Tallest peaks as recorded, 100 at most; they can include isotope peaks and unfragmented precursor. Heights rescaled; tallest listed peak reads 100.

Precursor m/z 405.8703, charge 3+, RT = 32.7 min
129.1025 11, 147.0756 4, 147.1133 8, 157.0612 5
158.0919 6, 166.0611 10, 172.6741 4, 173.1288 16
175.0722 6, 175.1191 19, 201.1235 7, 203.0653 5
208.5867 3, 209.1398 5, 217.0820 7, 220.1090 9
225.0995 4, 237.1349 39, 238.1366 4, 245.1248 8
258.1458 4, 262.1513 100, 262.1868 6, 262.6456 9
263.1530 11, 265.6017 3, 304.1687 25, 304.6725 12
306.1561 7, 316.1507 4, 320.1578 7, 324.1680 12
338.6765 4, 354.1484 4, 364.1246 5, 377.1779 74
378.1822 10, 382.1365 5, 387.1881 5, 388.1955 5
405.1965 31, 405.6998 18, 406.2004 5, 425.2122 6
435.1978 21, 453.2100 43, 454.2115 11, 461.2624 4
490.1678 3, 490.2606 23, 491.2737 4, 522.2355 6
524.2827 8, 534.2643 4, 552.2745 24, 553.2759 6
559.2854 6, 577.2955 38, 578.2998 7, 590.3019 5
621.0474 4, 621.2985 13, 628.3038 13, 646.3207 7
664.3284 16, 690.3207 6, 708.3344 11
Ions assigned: 175.1191 [y(1) +R]; 262.1513 [y(2) +S]; 377.1779 [y(3) +D]; 490.2606 [y(4) +L]; 577.2955 [y(5) +S]; 664.3284 [y(6) +S]; 237.1349 [b(2) +VH]; 324.1680 [b(3) +S]; 453.2100 [b(4) +E]; 552.2745 [b(5) +V]; 320.1578 [b(6)++ +S]; 158.0919 [y(1)-NH3]; 245.1248 [y(2)-NH3]; 559.2854 [y(5)-H2O]; 646.3207 [y(6)-H2O]; 306.1561 [b(3)-H2O]; 435.1978 [b(4)-H2O]; 534.2643 [b(5)-H2O]; 621.2985 [b(6)-H2O]; 708.3344 [b(7)-H2O]; 209.1398 [a(2)]; 425.2122 [a(4)]; 524.2827 [a(5)]; 147.0756 [int SS-CO]; 157.0612 [int SS-H2O]; 173.1288 [int SL-CO]; 175.0722 [int SS]; 201.1235 [int SL]; 203.0653 [int DS]; 217.0820 [int SE]; 225.0995 [int HS]; 316.1507 [int SEV]; 238.1366 [b(2) iso1]; 263.1530 [y(2) iso1]; 378.1822 [y(3) iso1]; 454.2115 [b(4) iso1]; 553.2759 [b(5) iso1]; 578.2998 [y(5) iso1]
Peptide matches: {"VHSEVSSLDSR": "secure"}
Mods: none
Intensity explained: 72%
Bonds covered: 9 of 10
From protein: Acyl-coenzyme A thioesterase 9, mitochondrial (Acot9, Q9R0X4)
Residues: 373-383
Measured neutral mass: 1214.589 Da
Order not shown by the fragments: V1-H2

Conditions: Derived from Mus musculus. Digested with trypsin. Data were collected with HCD fragmentation on Orbitrap Exploris 480.